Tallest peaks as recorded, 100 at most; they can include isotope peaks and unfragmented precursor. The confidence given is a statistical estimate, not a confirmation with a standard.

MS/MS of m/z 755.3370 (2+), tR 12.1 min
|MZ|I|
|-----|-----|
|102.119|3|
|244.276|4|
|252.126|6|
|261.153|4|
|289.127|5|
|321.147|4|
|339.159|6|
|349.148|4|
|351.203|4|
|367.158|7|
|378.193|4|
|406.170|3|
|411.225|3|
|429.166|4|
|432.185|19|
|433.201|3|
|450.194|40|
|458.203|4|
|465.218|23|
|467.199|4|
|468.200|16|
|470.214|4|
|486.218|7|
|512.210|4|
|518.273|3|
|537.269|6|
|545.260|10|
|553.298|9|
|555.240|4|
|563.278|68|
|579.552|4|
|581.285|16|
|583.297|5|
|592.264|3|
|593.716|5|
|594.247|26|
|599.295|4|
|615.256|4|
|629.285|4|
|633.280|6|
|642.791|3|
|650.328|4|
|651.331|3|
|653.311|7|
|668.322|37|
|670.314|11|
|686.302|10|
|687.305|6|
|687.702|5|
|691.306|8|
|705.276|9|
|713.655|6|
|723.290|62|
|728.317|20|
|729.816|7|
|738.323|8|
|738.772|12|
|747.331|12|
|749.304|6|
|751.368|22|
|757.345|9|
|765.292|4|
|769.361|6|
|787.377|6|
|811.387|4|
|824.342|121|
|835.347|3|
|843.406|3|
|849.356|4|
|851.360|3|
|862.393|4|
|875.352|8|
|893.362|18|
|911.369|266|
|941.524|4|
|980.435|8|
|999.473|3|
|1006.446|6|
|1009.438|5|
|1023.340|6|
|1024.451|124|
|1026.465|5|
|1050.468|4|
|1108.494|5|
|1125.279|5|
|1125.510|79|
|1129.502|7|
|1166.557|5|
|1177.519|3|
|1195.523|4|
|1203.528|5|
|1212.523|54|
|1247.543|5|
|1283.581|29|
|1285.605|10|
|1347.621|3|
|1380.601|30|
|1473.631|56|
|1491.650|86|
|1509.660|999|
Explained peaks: b4-H2O (367.158) | y4 (465.218) | b5-H2O (468.200) | b5 (486.218) | b6-H2O (581.285) | y5 (594.247) | b6 (599.295) | y12-H2O^2 (633.280) | b7-H2O (668.322) | y6-H2O (705.276) | y6 (723.290) | b8-H2O (769.361) | b8 (787.377) | y7 (824.342) | y8-H2O (893.362) | y8 (911.369) | y9-H2O (1006.446) | y9 (1024.451) | y10-NH3 (1108.494) | y10 (1125.510) | y11-NH3 (1195.523) | b12 (1203.528) | y11 (1212.523) | y12 (1283.581) | y13 (1380.601) | precursor (1509.660)
Candidates, best first: {"EPASTLSTEESAC[Carbamidomethyl]K": "99%"}
PTMs: carbamidomethylation on C13; Chemical formula: C60H100N16O27S; Backbone bonds with an ion: 11 of 13; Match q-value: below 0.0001; Source protein: UBR-type domain-containing protein (PDIGIT_LOCUS8006, A0A9W4UH60); Organism: Periconia digitata

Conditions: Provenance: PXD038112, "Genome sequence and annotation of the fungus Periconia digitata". The sample was obtained from Periconia digitata. Proteins were cut into peptides with trypsin. Instrument used: timsTOF Pro.